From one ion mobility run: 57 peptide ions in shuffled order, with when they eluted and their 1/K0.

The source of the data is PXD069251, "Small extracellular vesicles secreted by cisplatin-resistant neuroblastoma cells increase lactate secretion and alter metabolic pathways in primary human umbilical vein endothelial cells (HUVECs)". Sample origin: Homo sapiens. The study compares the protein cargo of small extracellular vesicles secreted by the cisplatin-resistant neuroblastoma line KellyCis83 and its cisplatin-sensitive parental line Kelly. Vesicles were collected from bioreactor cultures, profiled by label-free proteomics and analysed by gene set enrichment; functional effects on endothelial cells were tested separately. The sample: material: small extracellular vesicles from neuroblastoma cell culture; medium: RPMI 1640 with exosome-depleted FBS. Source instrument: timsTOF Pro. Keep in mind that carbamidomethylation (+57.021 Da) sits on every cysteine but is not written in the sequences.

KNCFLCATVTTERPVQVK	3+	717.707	24.5	0.983
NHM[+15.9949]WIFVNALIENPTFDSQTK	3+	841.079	48.1	0.949
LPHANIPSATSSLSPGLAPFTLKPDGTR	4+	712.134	39.7	0.977
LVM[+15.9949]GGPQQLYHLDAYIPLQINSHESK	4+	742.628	43.2	0.992
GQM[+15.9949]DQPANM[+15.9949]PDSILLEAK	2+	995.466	31.7	1.151
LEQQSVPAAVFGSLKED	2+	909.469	40.4	1.120
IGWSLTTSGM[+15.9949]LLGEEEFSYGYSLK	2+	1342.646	53.7	1.341
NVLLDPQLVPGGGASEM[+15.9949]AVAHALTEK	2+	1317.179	44.6	1.380
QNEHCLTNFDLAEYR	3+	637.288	31.2	0.826
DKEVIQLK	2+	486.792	16.2	0.843
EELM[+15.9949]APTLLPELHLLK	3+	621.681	48.5	0.911
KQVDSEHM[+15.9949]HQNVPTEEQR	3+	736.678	8.0	0.874
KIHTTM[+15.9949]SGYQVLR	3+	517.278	12.7	0.788
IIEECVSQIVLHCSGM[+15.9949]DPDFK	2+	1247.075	38.8	1.363
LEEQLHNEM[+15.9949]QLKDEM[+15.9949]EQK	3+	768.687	14.3	0.978
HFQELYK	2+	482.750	13.7	0.855
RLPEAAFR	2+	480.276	16.2	0.846
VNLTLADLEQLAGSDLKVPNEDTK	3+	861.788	51.2	0.976
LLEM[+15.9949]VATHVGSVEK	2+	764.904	23.5	1.074
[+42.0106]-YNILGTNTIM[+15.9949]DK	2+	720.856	40.2	0.997
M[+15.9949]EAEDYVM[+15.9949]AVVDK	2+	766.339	31.3	1.012
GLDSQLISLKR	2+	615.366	27.3	0.944
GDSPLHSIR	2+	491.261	13.2	0.869
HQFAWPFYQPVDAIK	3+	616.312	43.8	0.883
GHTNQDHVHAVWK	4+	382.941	9.6	0.725
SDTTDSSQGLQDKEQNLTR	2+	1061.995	16.4	1.153
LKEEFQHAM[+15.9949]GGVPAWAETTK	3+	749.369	24.5	0.906
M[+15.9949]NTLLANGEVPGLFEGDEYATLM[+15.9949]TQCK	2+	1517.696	48.0	1.391
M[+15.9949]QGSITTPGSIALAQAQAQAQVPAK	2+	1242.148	35.3	1.281
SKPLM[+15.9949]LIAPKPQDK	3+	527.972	17.2	0.846
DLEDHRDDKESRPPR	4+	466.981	7.9	0.768
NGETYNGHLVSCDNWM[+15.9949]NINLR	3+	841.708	33.3	0.937
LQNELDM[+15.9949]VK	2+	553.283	18.7	0.886
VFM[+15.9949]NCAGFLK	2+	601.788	27.9	0.895
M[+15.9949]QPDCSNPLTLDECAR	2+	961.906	27.3	1.114
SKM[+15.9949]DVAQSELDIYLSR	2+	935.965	32.6	1.132
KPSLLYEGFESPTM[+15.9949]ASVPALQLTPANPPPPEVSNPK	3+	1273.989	45.5	1.128
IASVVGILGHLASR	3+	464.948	42.3	0.821
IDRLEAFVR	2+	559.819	25.0	0.915
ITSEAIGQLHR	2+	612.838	17.1	0.951
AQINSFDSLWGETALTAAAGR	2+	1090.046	49.5	1.208
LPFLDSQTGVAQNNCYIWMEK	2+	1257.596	48.5	1.302
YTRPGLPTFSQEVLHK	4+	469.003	28.8	0.793
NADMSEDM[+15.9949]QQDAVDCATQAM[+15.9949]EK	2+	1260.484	20.3	1.203
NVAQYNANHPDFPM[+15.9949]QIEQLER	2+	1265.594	33.7	1.294
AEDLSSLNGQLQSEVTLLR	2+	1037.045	46.9	1.191
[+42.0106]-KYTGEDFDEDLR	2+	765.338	26.5	1.008
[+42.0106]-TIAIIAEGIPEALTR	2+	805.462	47.6	1.110
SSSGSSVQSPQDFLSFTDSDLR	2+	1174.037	45.0	1.238
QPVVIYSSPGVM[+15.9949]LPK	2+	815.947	35.4	1.068
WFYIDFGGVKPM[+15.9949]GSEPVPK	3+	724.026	43.3	0.888
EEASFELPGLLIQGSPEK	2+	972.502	49.0	1.138
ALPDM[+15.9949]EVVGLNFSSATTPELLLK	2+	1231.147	53.1	1.331
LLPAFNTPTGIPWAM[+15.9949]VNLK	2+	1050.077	53.3	1.176
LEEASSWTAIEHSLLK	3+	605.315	42.9	0.873
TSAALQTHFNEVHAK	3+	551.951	15.2	0.822
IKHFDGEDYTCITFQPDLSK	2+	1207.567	32.8	1.250